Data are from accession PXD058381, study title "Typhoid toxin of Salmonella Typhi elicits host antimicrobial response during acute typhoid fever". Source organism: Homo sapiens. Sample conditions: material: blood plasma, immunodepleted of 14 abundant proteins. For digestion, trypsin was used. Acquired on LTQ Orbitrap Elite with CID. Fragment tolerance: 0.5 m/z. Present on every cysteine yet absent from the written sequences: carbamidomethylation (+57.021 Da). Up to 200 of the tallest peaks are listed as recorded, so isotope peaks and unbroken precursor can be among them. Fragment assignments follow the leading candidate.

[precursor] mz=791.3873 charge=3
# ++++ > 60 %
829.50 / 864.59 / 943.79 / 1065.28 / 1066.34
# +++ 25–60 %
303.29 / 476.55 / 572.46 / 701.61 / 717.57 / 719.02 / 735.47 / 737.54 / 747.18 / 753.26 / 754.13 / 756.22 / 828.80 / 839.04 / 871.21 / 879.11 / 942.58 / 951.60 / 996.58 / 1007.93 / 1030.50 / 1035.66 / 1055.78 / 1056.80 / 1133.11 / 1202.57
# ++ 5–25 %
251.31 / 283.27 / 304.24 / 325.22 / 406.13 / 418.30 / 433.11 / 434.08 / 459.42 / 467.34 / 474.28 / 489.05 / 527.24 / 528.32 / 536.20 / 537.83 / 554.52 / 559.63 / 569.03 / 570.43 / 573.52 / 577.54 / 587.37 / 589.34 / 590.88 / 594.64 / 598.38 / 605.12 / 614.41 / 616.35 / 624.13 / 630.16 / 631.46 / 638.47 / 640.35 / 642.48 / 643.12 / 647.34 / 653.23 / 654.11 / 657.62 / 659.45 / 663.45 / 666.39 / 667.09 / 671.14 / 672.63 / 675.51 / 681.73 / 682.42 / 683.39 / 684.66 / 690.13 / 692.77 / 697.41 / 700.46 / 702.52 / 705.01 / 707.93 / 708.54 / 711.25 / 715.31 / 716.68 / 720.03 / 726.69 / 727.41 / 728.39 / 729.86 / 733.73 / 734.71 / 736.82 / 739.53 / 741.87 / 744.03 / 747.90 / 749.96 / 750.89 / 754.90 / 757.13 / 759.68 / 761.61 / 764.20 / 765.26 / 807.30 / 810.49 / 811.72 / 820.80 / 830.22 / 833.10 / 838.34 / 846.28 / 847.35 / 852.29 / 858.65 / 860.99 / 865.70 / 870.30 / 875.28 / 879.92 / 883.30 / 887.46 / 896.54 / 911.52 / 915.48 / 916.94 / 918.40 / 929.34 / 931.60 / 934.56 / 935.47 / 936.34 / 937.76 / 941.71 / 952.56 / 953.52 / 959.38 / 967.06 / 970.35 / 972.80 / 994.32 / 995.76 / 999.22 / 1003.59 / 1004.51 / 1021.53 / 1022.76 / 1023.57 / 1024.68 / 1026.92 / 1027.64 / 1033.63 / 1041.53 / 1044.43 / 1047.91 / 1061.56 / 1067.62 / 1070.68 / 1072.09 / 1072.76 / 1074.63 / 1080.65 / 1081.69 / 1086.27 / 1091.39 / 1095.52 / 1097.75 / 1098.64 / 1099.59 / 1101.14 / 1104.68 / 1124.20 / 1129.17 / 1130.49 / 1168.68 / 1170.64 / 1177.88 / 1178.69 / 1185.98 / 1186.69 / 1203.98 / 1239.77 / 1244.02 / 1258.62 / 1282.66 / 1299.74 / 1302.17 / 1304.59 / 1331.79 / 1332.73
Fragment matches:
303.29	y2
418.30	y3
572.46	y5
942.58	y9
1055.78	y10
1202.57	y11
829.50	y15^2
879.11	y16^2
943.79	y17^2
1007.93	y18^2
1065.28	y19^2
753.26	y20^3
616.35	b5
941.71	b8
1170.64	b10
659.45	y6 or b11^2
1056.80	y10 iso1
Assignment: DKDQEVLLQTFLD[Dehydrated]DASPGDKR
Estimated confidence: tentative, 45%
Competing matches: DKDQEVLLQTFLDD[Dehydrated]ASPGDKR - speculative, 35%; DKDQEVLLQTFLDDASPGD[Dehydrated]KR - speculative, 5%
The doubt is over which residue is modified.
Protein's organism: Homo sapiens